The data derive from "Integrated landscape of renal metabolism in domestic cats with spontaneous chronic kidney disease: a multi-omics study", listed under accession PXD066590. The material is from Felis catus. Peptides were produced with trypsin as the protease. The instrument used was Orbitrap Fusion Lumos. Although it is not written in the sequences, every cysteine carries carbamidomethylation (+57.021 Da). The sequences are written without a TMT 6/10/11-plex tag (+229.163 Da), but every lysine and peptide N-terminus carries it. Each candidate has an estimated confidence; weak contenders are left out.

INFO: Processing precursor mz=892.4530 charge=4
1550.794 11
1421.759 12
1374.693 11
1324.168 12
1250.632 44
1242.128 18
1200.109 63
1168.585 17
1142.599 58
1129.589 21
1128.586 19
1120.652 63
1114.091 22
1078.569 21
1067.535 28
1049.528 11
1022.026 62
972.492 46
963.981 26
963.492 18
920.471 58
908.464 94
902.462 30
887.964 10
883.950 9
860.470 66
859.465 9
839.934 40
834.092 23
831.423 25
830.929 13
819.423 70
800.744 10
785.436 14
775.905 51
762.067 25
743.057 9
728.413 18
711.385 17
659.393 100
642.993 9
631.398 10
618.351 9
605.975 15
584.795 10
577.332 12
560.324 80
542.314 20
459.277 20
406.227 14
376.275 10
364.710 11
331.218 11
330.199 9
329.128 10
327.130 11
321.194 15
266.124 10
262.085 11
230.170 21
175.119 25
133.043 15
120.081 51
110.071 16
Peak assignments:
175.119,y1
577.332,y5
1120.652,y8
1421.759,y10
711.385,y10++
1550.794,y11
775.905,y11++
839.934,y12++
908.464,y13++
605.975,y13+++
972.492,y14++
1022.026,y15++
1078.569,y16++
1114.091,y17++
743.057,y17+++
1142.599,y18++
762.067,y18+++
1200.109,y19++
1250.632,y20++
834.092,y20+++
1324.168,y21++
1374.693,y22++
331.218,b1
459.277,b2
560.324,b3
659.393,b4
819.423,b5
920.471,b6
1067.535,b7
1168.585,b8
830.929,y12-H2O++
831.423,y12-NH3++
963.492,y14-H2O++
963.981,y14-NH3++
1242.128,y20-NH3++
542.314,b3-H2O
902.462,b6-H2O
1049.528,b7-H2O
631.398,a4
262.085,int. CT
266.124,int. QH
110.071,Imm-H
120.081,Imm-F
133.043,Imm-C(cam)
230.170,cleaved tag
Rank 1: TQTVCTFTN[Deamidated]GALVQHQEWDGKESTITR (98%)
PTMs: deamidation on N9; Explained intensity: 83%; Neutral mass: 3565.783 Da